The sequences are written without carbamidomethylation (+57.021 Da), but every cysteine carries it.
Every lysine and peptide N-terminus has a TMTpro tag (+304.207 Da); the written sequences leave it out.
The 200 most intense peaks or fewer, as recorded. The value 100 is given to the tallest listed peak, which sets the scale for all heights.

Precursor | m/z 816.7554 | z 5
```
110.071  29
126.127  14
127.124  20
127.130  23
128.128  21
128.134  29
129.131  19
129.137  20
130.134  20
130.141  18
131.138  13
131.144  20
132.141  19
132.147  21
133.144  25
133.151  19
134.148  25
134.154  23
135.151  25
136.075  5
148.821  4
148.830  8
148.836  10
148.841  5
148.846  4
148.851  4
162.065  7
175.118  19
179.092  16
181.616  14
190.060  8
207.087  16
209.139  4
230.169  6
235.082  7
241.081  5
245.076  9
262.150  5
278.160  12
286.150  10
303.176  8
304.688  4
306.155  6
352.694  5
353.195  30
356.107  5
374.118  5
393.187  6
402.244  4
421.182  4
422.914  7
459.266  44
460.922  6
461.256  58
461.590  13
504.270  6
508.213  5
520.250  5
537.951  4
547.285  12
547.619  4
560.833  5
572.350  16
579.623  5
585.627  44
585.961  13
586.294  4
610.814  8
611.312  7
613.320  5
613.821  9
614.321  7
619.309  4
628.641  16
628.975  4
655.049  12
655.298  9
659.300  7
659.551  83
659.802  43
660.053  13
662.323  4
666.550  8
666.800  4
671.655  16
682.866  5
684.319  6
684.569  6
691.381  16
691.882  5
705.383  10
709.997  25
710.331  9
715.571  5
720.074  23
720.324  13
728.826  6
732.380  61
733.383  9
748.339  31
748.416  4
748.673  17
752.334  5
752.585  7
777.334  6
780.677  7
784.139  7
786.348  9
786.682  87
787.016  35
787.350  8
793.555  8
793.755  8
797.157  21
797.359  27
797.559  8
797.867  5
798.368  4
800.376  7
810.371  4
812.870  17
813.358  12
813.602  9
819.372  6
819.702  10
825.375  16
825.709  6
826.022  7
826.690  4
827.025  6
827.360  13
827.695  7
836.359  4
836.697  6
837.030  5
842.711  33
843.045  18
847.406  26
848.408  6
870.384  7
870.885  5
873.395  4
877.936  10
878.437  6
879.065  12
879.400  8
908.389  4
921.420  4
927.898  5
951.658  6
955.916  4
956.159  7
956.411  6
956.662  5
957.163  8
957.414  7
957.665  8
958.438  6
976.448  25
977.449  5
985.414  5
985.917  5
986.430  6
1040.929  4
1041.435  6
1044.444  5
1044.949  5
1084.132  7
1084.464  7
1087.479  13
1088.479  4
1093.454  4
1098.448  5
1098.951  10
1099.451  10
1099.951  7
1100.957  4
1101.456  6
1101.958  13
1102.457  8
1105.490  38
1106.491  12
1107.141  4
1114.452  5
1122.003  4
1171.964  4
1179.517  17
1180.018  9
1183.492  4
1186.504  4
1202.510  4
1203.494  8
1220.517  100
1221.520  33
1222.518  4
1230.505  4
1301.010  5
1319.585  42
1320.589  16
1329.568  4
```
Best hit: REDKEDEEDEEDDDVS[Phospho]HVDEEDCLGVQR, probability 0.99
Precursor mass error: +1.2 ppm | Bond coverage: 24 of 27 | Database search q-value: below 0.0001 | Protein match: Peroxisomal membrane protein PEX14 (PEX14, O75381) | Protein positions: 320-347 | Residues the ladder does not order: R1-D3, K4-E5
Fragment matches: 175.118 is y1, 303.176 is y2, 402.244 is y3, 459.266 is y4, 572.350 is y5, 732.380 is y6, 847.406 is y7, 976.448 is y8, 1105.490 is y9, 1220.517 is y10, 1319.585 is y11, 728.826 is y12^2, 705.383 is b3, 353.195 is b3^2, 422.914 is b5^3, 691.381 is b6^2, 461.256 is b6^3, 504.270 is b7^3, 547.285 is b8^3, 877.936 is b9^2, 585.627 is b9^3, 628.641 is b10^3, 671.655 is b11^3, 709.997 is b12^3, 1122.003 is b13^2, 748.339 is b13^3, 1179.517 is b14^2, 786.682 is b14^3, 819.702 is b15^3, 286.150 is y2-NH3, 958.438 is y8-H2O, 1087.479 is y9-H2O, 1202.510 is y10-H2O, 1203.494 is y10-NH3, 812.870 is y14-H3PO4^2, 870.384 is y15-H3PO4^2, 927.898 is y16-H3PO4^2, 985.414 is y17-H3PO4^2, 1114.452 is y19-H3PO4^2, 1171.964 is y20-H3PO4^2, 1301.010 is y22-H3PO4^2, 560.833 is b4-NH3^2, 682.866 is b6-NH3^2, 797.157 is parent-H3PO4^5, 245.076 is internal ED, 356.107 is internal EDE-H2O, 374.118 is internal EDE, 110.071 is imm(H), 126.127 is tag reporter, 127.124 is tag reporter, 127.130 is tag reporter, 128.128 is tag reporter, 128.134 is tag reporter, 129.131 is tag reporter, 129.137 is tag reporter, 130.134 is tag reporter, 130.141 is tag reporter, 131.138 is tag reporter, 131.144 is tag reporter, 132.141 is tag reporter, 132.147 is tag reporter, 133.144 is tag reporter, 133.151 is tag reporter, 134.148 is tag reporter, 134.154 is tag reporter, 135.151 is tag reporter, 461.590 is b6^3 iso1, 547.619 is b8^3 iso1, 585.961 is b9^3 iso1, 586.294 is b9^3 iso2, 628.975 is b10^3 iso1, 691.882 is b6^2 iso1, 710.331 is b12^3 iso1, 733.383 is y6 iso1, 748.673 is b13^3 iso1, 787.016 is b14^3 iso1, 787.350 is b14^3 iso2, 797.359 is parent-H3PO4^5 iso1, 797.559 is parent-H3PO4^5 iso2, 848.408 is y7 iso1, 870.885 is y15-H3PO4^2 iso1, 878.437 is b9^2 iso1, 977.449 is y8 iso1, 985.917 is y17-H3PO4^2 iso1, 1088.479 is y9-H2O iso1, 1106.491 is y9 iso1, 1180.018 is b14^2 iso1, 1221.520 is y10 iso1, 1222.518 is y10 iso2, 1320.589 is y11 iso1

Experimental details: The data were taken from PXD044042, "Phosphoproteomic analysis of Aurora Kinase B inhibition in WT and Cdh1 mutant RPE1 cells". Species sampled: Homo sapiens. Experimental condition: strain: RPE1; material: cells; tmt mix: wild type and Cdh1 mutant, barasertib and untreated. Protease used: trypsin. Fragmentation by HCD; spectra measured on Orbitrap Eclipse.